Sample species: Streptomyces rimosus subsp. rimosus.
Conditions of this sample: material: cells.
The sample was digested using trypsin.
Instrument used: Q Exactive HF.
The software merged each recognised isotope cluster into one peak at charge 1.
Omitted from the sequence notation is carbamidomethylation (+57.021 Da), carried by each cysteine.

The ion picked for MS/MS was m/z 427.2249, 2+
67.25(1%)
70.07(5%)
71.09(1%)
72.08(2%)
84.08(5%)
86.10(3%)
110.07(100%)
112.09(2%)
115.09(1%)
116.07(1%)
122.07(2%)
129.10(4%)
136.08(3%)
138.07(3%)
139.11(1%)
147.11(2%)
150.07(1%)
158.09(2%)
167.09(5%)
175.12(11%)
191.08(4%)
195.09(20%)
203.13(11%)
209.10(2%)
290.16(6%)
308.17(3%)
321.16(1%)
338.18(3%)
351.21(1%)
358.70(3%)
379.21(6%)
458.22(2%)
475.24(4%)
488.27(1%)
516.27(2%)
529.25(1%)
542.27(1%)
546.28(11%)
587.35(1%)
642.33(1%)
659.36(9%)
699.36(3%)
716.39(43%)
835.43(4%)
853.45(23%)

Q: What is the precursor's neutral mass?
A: 852.435 Da [(m/z − 1.00728) × 2].

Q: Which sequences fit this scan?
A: HGLAHYR 99%

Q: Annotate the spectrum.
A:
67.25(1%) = n/a
70.07(5%) = n/a
71.09(1%) = n/a
72.08(2%) = n/a
84.08(5%) = n/a
86.10(3%) = immonium L/I
110.07(100%) = immonium H
112.09(2%) = immonium R-NH3
115.09(1%) = n/a
116.07(1%) = n/a
122.07(2%) = n/a
129.10(4%) = n/a
136.08(3%) = immonium Y
138.07(3%) = n/a
139.11(1%) = n/a
147.11(2%) = n/a
150.07(1%) = n/a
158.09(2%) = y1-NH3
167.09(5%) = a2
175.12(11%) = y1
191.08(4%) = n/a
195.09(20%) = b2
203.13(11%) = n/a
209.10(2%) = int AH
290.16(6%) = b3-H2O
308.17(3%) = b3
321.16(1%) = y2-NH3
338.18(3%) = y2
351.21(1%) = a4
358.70(3%) = y6++
379.21(6%) = b4
458.22(2%) = y3-NH3
475.24(4%) = y3
488.27(1%) = a5
516.27(2%) = b5
529.25(1%) = y4-NH3
542.27(1%) = n/a
546.28(11%) = y4
587.35(1%) = n/a
642.33(1%) = y5-NH3
659.36(9%) = y5
699.36(3%) = y6-NH3
716.39(43%) = y6
835.43(4%) = n/a
853.45(23%) = precursor